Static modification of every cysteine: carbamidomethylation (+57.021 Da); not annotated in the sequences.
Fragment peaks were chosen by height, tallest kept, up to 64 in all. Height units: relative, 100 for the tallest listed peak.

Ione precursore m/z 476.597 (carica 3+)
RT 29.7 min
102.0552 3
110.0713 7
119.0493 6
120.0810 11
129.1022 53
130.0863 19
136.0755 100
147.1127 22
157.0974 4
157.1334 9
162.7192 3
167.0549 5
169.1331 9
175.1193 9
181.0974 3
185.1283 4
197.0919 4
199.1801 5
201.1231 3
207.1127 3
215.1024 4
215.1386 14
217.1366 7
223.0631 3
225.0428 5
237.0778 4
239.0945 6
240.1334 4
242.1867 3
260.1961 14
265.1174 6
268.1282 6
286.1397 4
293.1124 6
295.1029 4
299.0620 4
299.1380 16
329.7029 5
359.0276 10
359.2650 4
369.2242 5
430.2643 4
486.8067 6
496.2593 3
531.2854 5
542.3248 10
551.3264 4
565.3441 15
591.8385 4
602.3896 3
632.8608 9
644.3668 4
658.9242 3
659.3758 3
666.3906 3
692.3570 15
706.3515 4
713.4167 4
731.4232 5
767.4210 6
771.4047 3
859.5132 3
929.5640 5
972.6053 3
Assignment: YYELKEKDVLK
Certainty: almost certain
Calculated mass: 1426.7708 Da
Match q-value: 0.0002
Protein match: Smad nuclear-interacting protein 1 (SNIP1, Q8TAD8)
Measured neutral mass: 1426.769 Da
Residues the ladder does not order: K7-D8
Peak identities: 102.0552 is imm E, 129.1022 is y1-H2O, 130.0863 is y1-NH3, 136.0755 is imm Y, 147.1127 is y1, 215.1024 is internal DV, 242.1867 is y2-H2O, 260.1961 is y2, 265.1174 is internal YE-CO, 293.1124 is internal YE, 299.1380 is a2, 359.2650 is y3, 430.2643 is y7^2, 486.8067 is y8^2, 542.3248 is y9-H2O^2, 551.3264 is y9^2, 602.3896 is y5, 632.8608 is y10^2, 713.4167 is y6-H2O, 731.4232 is y6, 859.5132 is y7, 972.6053 is y8

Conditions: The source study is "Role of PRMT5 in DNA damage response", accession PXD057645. The biological source of the sample is Homo sapiens. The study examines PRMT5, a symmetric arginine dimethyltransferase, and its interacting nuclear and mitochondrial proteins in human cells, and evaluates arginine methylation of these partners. Digested with trypsin. Setup: Orbitrap Exploris 240, HCD.